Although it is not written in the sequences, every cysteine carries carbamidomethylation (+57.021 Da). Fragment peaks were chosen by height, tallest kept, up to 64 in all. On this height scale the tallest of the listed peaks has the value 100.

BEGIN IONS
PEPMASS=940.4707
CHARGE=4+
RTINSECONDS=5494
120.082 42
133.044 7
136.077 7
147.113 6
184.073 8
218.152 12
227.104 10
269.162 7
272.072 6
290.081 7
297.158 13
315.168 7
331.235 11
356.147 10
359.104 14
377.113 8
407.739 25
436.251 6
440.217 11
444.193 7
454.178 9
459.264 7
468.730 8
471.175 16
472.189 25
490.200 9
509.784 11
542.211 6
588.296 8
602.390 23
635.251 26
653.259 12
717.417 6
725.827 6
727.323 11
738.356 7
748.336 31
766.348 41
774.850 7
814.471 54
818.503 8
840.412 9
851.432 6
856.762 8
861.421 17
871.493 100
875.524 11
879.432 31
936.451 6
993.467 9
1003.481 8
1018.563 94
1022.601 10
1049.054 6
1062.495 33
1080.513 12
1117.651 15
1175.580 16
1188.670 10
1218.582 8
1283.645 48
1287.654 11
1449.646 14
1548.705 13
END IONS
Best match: ECSIYLIGGSIPEEDAGKLYNTCAVFGPDGTLLAK [0.99]
Modifications: only the fixed ones
Chemical formula: C166H260N40O55S2
Calculated mass: 3757.8219 Da
Protein: Omega-amidase NIT2 (NIT2, Q9NQR4)
Location: 75-109
Stretches of unproven order: E1-C2, P12-C23, A24-V25, G30-L32
Assignments:
ion	m/z
y(1)	147.113
y(2)	218.152
y(3)	331.235
y(6)	602.390
y(7)	717.417
y(8)	814.471
y(8)²⁺	407.739
y(9)	871.493
y(9)²⁺	436.251
y(10)	1018.563
y(10)²⁺	509.784
y(12)	1188.670
y(24)²⁺	1283.645
b(2)	290.081
b(3)	377.113
b(4)	490.200
b(5)	653.259
b(6)	766.348
b(7)	879.432
b(8)	936.451
b(9)	993.467
b(10)	1080.513
b(2)-H2O	272.072
b(3)-H2O	359.104
b(4)-H2O	472.189
b(5)-H2O	635.251
b(6)-H2O	748.336
b(7)-H2O	861.421
b(10)-H2O	1062.495
b(11)-H2O	1175.580
a(6)	738.356
a(7)	851.432
int(PE)	227.104
int(IGGS)	315.168
int(PEE)	356.147
int(PEED)	471.175
int(PEEDA)	542.211
imm(F)	120.082
imm(C(cam))	133.044
imm(Y)	136.077

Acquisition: Sample organism: Homo sapiens. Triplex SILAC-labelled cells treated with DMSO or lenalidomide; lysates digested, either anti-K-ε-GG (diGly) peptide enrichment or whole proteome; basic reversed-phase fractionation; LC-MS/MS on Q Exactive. The sample: extract: whole proteome; method: triplex SILAC (light/medium/heavy), basic reversed-phase fractionation, Q Exactive; silac mix: light DMSO, medium lenalidomide 1 uM, heavy lenalidomide 10 uM; fraction: 15. Digestion: trypsin. Fragmentation was done with HCD.